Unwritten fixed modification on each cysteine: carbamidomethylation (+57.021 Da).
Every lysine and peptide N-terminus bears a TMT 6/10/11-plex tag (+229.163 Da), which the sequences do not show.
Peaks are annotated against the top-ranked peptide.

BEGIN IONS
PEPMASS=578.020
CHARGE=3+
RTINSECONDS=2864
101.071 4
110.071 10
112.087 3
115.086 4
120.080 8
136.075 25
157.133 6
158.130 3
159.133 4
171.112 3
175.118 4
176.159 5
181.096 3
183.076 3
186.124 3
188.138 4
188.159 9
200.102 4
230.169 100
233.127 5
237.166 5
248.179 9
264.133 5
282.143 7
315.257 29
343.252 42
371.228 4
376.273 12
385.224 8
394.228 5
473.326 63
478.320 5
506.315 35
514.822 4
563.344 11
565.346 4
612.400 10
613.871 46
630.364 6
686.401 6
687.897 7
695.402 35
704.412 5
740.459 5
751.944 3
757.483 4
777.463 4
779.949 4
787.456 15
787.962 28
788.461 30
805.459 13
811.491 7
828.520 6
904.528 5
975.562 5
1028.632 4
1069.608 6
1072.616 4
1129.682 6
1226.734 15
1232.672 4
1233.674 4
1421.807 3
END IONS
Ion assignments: 376.273 [y1 +K], 473.326 [y2 +P], 237.166 [y2^2], 757.483 [y4 +QR], 828.520 [y5 +A], 1028.632 [y7 +TV], 514.822 [y7^2], 1129.682 [y8 +T], 565.346 [y8^2], 1226.734 [y9 +P], 613.871 [y9^2], 695.402 [y10^2 +Y], 343.252 [b1 +I], 506.315 [b2 +Y], 704.412 [b4 +PT], 805.459 [b5 +T], 904.528 [b6 +V], 975.562 [b7 +A], 630.364 [b9^2 +QR], 612.400 [y3-NH3], 740.459 [y4-NH3], 811.491 [y5-NH3], 686.401 [b4-H2O], 787.456 [b5-H2O], 315.257 [a1], 478.320 [a2], 777.463 [a5], 171.112 [int(VA)], 200.102 [int(AQ)], 101.071 [Q immonium], 112.087 [R-NH3 immonium], 136.075 [Y immonium], 230.169 [intact tag]
Proposed peptides:
* IYPTTVAQRPK (99%)
Mods: only the fixed ones
Monoisotopic mass: 1731.0449 Da
Intensity explained: 71%
Backbone bonds with an ion: 9 of 10
Protein: Tyrosine-protein phosphatase non-receptor type 22 (Ptpn22, P29352)
Residues: 43-53
Taxon: Mus musculus
Neutral mass: 1731.038 Da
Order not fixed by the main ion series: Q8-R9

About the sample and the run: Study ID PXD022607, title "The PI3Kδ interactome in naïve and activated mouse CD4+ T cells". Derived from Mus musculus. Sample details: material: CD4+ T cell blasts; extract: streptavidin affinity purification; mixed: p110δ-AviTag vs control pull-down, unstimulated vs TCR-stimulated. The protease here was trypsin. MS/MS on Q Exactive Plus, fragmentation by HCD.